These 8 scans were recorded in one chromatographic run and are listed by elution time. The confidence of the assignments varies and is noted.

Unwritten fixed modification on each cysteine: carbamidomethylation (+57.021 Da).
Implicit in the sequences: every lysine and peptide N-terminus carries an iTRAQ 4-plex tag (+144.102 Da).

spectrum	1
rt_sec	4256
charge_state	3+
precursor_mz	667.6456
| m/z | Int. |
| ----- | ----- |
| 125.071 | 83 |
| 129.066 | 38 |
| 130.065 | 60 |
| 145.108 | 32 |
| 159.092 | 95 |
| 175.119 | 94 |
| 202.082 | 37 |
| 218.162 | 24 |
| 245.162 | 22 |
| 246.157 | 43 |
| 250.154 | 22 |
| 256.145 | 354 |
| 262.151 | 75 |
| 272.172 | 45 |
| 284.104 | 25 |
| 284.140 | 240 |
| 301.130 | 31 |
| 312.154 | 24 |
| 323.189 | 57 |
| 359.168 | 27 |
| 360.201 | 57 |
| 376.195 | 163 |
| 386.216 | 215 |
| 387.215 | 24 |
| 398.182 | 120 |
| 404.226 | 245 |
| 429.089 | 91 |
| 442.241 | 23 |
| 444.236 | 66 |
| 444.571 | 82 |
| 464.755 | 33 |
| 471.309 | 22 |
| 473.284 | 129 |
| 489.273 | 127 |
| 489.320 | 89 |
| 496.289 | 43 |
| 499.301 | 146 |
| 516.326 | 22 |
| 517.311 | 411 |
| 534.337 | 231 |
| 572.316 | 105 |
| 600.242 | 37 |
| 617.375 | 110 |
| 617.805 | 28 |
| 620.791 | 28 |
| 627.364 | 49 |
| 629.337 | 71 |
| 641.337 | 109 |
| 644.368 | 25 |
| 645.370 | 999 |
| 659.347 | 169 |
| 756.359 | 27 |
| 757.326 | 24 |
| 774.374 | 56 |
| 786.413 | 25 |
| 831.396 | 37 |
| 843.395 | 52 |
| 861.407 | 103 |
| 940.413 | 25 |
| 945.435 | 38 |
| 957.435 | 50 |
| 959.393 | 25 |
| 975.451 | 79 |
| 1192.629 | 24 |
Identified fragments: 145.11 (intact tag); 159.09 (imm(W)); 175.12 (y1); 202.08 (int(NS)); 218.16 (a1); 246.16 (b1); 256.15 (int(PW-CO)); 262.15 (y2); 284.14 (int(PW)); 301.13 (int(WN)); 359.17 (y3-NH3); 376.20 (y3); 386.22 (b3-H2O); 387.22 (b3-H2O iso1); 398.18 (int(PWN)); 404.23 (b3); 489.32 (a4); 499.30 (b4-H2O); 517.31 (b4); 572.32 (y5-H3PO4); 600.24 (int(PWNSD)); 617.38 (a5); 627.36 (b5-H2O); 645.37 (b5); 659.35 (y6-H3PO4); 757.33 (y6); 774.37 (y7-H3PO4); 861.41 (y8-H3PO4); 975.45 (y9-H3PO4)
Peptide call: TGTLQPWNSDST[Phospho]LNSR (80%); TGTLQPWNSDS[Phospho]TLNSR (15%)
The site of the modification is ambiguous.
Precursor neutral mass: 1999.915 Da

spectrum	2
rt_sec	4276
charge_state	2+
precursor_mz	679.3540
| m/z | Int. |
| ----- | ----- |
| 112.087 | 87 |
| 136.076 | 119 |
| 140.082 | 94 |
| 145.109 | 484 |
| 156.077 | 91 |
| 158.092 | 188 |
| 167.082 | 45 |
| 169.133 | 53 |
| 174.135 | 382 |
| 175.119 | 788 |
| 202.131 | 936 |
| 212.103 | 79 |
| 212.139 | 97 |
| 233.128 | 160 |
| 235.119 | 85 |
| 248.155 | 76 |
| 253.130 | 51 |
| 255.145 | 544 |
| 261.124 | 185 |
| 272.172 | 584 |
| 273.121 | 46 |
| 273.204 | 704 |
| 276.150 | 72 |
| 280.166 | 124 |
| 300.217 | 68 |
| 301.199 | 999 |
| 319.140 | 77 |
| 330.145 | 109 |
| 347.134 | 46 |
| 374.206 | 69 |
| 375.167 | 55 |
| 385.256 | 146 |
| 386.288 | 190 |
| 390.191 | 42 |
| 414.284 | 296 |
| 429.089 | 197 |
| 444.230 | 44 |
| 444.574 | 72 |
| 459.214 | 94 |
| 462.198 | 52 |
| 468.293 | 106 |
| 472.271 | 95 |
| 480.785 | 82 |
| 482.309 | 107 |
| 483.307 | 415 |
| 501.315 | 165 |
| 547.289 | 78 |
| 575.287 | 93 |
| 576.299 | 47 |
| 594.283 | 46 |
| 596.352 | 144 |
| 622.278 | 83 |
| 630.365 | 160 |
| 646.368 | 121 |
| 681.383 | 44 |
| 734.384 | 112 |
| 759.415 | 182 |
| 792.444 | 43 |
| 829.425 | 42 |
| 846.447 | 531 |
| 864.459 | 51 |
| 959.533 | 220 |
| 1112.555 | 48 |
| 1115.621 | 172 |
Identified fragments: 112.09 (imm(R-NH3)); 136.08 (imm(Y)); 145.11 (intact tag); 158.09 (y1-NH3); 174.14 (a1); 175.12 (y1); 202.13 (b1); 255.15 (y2-NH3); 272.17 (y2); 273.20 (a2); 301.20 (b2); 385.26 (y3); 386.29 (a3); 414.28 (b3); 468.29 (y4-H3PO4); 483.31 (b4-H2O); 501.32 (b4); 596.35 (y5-H3PO4); 630.37 (precursor-H3PO4^2); 646.37 (b5-H2O); 759.42 (y6-H3PO4); 792.44 (b6); 846.45 (y7-H3PO4); 959.53 (y8-H3PO4)
Peptide call: GVISYQT[Phospho]LPR (99%)
Share of listed intensity explained: 72%
Precursor neutral mass: 1356.693 Da

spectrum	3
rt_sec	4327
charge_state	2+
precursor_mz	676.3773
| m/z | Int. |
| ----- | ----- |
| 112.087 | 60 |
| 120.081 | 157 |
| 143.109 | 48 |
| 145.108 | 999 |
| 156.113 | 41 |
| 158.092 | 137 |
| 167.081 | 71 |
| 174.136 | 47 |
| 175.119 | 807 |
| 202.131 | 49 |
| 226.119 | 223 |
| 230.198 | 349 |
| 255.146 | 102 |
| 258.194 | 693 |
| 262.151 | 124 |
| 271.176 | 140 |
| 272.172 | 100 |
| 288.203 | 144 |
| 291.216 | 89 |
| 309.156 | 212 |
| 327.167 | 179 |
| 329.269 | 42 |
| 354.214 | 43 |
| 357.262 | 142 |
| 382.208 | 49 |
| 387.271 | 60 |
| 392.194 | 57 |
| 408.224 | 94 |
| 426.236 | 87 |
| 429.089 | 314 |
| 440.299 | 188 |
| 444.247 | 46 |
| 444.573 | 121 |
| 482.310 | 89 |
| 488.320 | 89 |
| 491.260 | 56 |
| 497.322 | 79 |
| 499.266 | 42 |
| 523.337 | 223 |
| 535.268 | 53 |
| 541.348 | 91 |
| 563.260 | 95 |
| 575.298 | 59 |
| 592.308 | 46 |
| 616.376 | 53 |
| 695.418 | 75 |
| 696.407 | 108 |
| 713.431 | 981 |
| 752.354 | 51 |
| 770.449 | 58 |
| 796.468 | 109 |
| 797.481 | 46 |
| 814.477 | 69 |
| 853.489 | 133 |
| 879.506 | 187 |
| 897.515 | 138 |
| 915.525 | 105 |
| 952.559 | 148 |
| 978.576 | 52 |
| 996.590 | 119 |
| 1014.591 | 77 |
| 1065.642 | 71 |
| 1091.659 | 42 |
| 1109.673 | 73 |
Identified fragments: 112.09 (imm(R-NH3)); 145.11 (intact tag); 158.09 (y1-NH3); 175.12 (y1); 226.12 (int(PQ)); 230.20 (a1); 258.19 (b1); 271.18 (y2-NH3); 288.20 (y2); 309.16 (int(TPQ-H2O)); 327.17 (int(TPQ)); 329.27 (a2); 357.26 (b2); 387.27 (y3); 426.24 (int(PQTV)); 440.30 (b3-H3PO4); 488.32 (y4); 541.35 (b4-H3PO4); 616.38 (y5); 695.42 (y6-H2O); 696.41 (y6-NH3); 713.43 (y6); 796.47 (y7-H2O); 797.48 (y7-H2O iso1); 814.48 (y7); 897.52 (y8-H3PO4); 996.59 (y9-H3PO4)
Peptide call: IVT[Phospho]TPQTVLR (70%); IVTT[Phospho]PQTVLR (25%)
The site of the modification is ambiguous.
Precursor neutral mass: 1350.740 Da

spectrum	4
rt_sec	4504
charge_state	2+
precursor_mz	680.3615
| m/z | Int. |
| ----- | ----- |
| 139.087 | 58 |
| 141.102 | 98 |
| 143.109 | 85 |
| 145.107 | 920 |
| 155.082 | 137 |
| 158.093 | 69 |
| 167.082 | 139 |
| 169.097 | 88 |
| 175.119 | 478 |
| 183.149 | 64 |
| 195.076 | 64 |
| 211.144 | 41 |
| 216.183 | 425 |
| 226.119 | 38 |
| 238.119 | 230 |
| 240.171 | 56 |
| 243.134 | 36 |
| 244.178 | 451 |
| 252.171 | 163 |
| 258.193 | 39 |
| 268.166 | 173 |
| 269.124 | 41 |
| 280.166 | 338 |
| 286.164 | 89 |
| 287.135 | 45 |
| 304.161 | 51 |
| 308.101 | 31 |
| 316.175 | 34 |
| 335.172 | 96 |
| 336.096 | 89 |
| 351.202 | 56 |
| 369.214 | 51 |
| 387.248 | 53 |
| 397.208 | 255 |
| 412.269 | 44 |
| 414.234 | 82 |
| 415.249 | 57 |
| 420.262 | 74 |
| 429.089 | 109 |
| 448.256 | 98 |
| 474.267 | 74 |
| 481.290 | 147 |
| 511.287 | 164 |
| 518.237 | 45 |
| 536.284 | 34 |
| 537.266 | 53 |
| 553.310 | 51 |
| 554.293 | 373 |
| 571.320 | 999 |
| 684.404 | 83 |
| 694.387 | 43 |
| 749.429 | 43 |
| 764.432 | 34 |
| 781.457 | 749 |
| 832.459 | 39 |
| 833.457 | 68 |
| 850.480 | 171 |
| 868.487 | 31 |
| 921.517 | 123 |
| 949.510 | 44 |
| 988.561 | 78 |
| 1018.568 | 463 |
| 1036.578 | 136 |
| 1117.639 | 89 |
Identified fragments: 141.10 (int(PA-CO)); 145.11 (intact tag); 155.08 (int(PG)); 158.09 (y1-NH3); 169.10 (int(PA)); 175.12 (y1); 183.15 (int(PL-CO)); 211.14 (int(PL)); 216.18 (a1); 243.13 (int(LE)); 244.18 (b1); 268.17 (int(LPG)); 286.16 (y5^2); 287.14 (y2-NH3); 304.16 (y2); 336.10 (int(PAS[Phospho])); 397.21 (int(PGLE)); 412.27 (b3); 474.27 (y4); 481.29 (b4-H3PO4); 553.31 (y5-H2O); 554.29 (y5-NH3); 571.32 (y5); 684.40 (y6); 764.43 (y7-NH3); 781.46 (y7); 850.48 (y8-H3PO4); 921.52 (y9-H3PO4); 1018.57 (y10-H3PO4)
Peptide call: VPAS[Phospho]PLPGLER (99%)
Share of listed intensity explained: 70%
Precursor neutral mass: 1358.708 Da

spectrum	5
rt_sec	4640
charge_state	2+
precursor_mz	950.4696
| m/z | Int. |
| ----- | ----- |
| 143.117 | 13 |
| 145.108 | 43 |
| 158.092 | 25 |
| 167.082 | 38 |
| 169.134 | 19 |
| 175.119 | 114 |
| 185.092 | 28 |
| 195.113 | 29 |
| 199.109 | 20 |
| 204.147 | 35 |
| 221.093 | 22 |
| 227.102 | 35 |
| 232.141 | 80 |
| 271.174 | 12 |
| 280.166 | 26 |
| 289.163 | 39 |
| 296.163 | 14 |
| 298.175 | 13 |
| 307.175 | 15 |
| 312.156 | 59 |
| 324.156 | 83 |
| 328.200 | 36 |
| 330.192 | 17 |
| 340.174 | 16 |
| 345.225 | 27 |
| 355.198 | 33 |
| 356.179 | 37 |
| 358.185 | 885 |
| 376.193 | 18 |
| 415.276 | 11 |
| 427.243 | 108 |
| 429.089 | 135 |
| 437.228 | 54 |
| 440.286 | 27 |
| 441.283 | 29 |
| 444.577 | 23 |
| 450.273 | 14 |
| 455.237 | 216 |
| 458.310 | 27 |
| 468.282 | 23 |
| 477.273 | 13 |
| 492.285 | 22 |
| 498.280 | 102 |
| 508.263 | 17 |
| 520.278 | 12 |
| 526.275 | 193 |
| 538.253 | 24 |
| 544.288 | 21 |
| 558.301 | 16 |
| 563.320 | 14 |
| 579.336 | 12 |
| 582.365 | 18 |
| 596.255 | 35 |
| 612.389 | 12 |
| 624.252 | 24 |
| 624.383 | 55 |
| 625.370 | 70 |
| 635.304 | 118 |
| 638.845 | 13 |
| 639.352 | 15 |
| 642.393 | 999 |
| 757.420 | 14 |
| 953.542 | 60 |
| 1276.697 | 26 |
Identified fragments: 145.11 (intact tag); 158.09 (y1-NH3); 167.08 (int(PS-H2O)); 175.12 (y1); 185.09 (int(PS)); 195.11 (int(PP)); 199.11 (int(PE-CO)); 204.15 (a1); 227.10 (int(PE)); 232.14 (b1); 271.17 (y2-NH3); 280.17 (int(PSL-H2O)); 289.16 (b2); 298.18 (int(PSL)); 312.16 (int(PVD)); 324.16 (int(PPE)); 328.20 (y3-NH3); 345.23 (y3); 355.20 (int(PSLG)); 358.19 (b3-H3PO4); 441.28 (y4-NH3); 455.24 (b4-H3PO4); 458.31 (y4); 468.28 (int(PSLGL)); 477.27 (y9^2); 520.28 (int(PPEPV)); 526.28 (b5-H3PO4); 538.25 (int(PEPVD)); 596.26 (a5); 624.25 (b5); 624.38 (y6-H2O); 625.37 (y6-NH3); 635.30 (int(PPEPVD)); 638.85 (y12^2); 639.35 (y12^2 iso1); 642.39 (y6); 757.42 (y7); 953.54 (y9); 1276.70 (y12)
Peptide call: SGS[Phospho]PAPPEPVDPSLGLR (99%)
Share of listed intensity explained: 82%
Precursor neutral mass: 1898.925 Da

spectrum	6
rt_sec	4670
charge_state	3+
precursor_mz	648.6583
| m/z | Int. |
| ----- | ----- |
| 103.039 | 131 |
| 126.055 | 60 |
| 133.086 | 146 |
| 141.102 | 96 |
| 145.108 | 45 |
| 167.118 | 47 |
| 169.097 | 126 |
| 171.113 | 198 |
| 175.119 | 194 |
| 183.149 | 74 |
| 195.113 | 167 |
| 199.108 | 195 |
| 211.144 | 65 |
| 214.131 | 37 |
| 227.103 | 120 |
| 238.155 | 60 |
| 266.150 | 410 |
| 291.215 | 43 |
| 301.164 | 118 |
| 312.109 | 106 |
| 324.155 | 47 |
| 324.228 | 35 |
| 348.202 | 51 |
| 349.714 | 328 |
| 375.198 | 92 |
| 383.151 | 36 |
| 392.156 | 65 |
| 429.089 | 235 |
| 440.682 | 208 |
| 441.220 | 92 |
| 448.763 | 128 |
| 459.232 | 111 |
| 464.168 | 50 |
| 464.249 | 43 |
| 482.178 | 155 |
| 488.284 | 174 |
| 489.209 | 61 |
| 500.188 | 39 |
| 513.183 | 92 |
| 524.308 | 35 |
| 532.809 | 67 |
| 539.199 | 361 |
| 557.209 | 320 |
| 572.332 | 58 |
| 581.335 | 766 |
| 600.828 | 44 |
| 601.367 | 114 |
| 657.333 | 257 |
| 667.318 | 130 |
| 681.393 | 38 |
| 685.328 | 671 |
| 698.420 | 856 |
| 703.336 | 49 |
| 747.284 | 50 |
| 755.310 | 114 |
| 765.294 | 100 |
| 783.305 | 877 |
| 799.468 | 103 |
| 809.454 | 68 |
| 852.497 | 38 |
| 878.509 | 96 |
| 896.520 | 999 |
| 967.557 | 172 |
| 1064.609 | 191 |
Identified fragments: 141.10 (int(PA-CO)); 145.11 (intact tag); 167.12 (int(PP-CO)); 169.10 (int(PA)); 171.11 (int(PT-CO)); 175.12 (y1); 183.15 (int(PL-CO)); 195.11 (int(PP)); 199.11 (int(PT)); 211.14 (int(PL)); 227.10 (int(PE)); 266.15 (int(PPA)); 301.16 (b2-H3PO4); 312.11 (b1); 324.16 (int(PEP)); 324.23 (int(PLL)); 349.71 (y6^2); 375.20 (y3); 448.76 (y8^2); 459.23 (b4-H3PO4); 464.25 (int(PPAPT)); 482.18 (b3-H2O); 488.28 (y4); 500.19 (b3); 524.31 (int(PLLAE)); 532.81 (y10^2); 539.20 (b4-H2O); 557.21 (b4); 572.33 (y11-H2O^2); 581.34 (y11^2); 601.37 (y5); 681.39 (y6-NH3); 685.33 (b6-H3PO4); 698.42 (y6); 755.31 (a6); 765.29 (b6-H2O); 783.31 (b6); 799.47 (y7); 878.51 (y8-H2O); 896.52 (y8); 967.56 (y9); 1064.61 (y10)
Peptide call: S[Phospho]STGPEPPAPTPLLAER (75%); SS[Phospho]TGPEPPAPTPLLAER (20%)
The site of the modification is ambiguous.
Precursor neutral mass: 1942.953 Da

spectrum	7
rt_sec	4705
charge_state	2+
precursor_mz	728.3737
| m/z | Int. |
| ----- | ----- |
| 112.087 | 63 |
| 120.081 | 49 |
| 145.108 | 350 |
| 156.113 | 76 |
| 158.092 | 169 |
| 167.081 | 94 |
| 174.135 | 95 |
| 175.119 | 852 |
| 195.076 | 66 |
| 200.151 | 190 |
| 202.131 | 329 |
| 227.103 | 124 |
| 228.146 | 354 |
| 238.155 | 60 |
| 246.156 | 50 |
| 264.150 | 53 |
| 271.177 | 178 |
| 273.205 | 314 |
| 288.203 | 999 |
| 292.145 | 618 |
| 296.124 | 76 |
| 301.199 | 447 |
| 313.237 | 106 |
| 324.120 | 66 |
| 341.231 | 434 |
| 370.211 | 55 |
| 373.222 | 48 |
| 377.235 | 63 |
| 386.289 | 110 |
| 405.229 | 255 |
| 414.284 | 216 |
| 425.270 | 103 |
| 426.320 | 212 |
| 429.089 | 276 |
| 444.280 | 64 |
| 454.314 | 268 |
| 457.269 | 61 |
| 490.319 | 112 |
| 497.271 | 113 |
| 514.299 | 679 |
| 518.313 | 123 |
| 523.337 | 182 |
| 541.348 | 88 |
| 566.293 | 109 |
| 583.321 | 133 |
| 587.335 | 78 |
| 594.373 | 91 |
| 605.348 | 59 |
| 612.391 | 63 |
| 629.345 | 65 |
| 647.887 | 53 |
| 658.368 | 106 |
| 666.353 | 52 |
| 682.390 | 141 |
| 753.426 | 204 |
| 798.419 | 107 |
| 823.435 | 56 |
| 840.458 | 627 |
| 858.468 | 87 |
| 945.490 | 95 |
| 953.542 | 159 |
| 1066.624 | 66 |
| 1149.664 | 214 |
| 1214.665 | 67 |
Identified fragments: 112.09 (imm(R-NH3)); 145.11 (intact tag); 158.09 (y1-NH3); 175.12 (y1); 227.10 (int(PE)); 264.15 (a1); 271.18 (y2-NH3); 288.20 (y2); 292.15 (b1); 341.23 (b2-CH4SO); 377.24 (a2); 405.23 (b2); 454.31 (b3-CH4SO); 490.32 (a3); 497.27 (y4-NH3); 514.30 (y4); 518.31 (b3); 541.35 (b4-CH4SO); 583.32 (y5-H3PO4); 587.34 (b4-H2O); 605.35 (b4); 612.39 (b5-CH4SO); 658.37 (b5-H2O); 682.39 (y6-H3PO4); 753.43 (y7-H3PO4); 840.46 (y8-H3PO4); 953.54 (y9-H3PO4); 1066.62 (y10-H3PO4)
Peptide call: M[Oxidation]LISAVS[Phospho]PEIR (99%)
Share of listed intensity explained: 60%
Precursor neutral mass: 1454.733 Da

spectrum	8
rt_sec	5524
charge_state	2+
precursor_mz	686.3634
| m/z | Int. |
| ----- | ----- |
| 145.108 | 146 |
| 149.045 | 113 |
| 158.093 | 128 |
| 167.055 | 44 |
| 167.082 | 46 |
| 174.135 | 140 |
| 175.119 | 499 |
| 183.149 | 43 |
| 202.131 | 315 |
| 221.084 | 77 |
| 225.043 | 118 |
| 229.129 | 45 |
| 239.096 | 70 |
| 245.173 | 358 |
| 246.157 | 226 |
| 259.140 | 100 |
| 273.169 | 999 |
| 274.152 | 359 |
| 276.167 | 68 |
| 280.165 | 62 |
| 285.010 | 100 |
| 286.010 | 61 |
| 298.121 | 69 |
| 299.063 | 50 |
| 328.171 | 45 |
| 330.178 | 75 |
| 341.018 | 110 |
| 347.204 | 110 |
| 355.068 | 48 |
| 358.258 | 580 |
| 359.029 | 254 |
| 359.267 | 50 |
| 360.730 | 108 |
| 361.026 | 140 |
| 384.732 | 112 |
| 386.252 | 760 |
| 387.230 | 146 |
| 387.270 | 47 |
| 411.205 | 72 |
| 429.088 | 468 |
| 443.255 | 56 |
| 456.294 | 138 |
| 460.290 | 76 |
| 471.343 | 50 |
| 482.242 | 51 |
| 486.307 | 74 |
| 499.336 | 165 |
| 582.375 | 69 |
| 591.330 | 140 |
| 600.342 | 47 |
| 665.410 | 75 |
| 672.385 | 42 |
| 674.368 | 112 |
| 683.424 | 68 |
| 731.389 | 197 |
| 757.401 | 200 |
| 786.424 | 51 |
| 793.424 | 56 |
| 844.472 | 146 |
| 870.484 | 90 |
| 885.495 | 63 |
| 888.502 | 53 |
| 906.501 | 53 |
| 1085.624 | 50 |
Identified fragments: 145.11 (intact tag); 158.09 (y1-NH3); 174.14 (a1); 175.12 (y1); 202.13 (b1); 245.17 (a2); 259.14 (y2-NH3); 273.17 (b2); 276.17 (y2); 330.18 (y3-NH3); 347.20 (y3); 358.26 (a3); 359.27 (a3 iso1); 386.25 (b3); 460.29 (y4); 471.34 (a4); 499.34 (b4); 582.38 (b5-H2O); 591.33 (y5); 674.37 (y6-H3PO4); 683.42 (b6-H3PO4); 888.50 (y8-H3PO4)
Peptide call: GAILTT[Phospho]MLATR (80%); GAILT[Phospho]TMLATR (20%)
The site of the modification is ambiguous.
Precursor neutral mass: 1370.712 Da

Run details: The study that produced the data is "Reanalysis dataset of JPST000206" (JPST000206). Source organism: Homo sapiens. Quantitative phosphoproteomics comparing a metastatic clone of the colorectal cancer cell line HCT116 with its non-metastatic parent clone. IMAC phosphopeptide enrichment, iTRAQ labelling (metastatic 116/117, parent 114/115), SCX fractionation, reversed-phase LC-MS/MS on LTQ Orbitrap Velos with HCD or CID fragmentation. Sample details: strain: HCT116; material: cells; extract: IMAC phosphopeptide enrichment; itraq mix: metastatic clone (116, 117) and non-metastatic parent clone (114, 115). Enzymatic digestion was performed using trypsin. Spectra from LTQ Orbitrap Velos.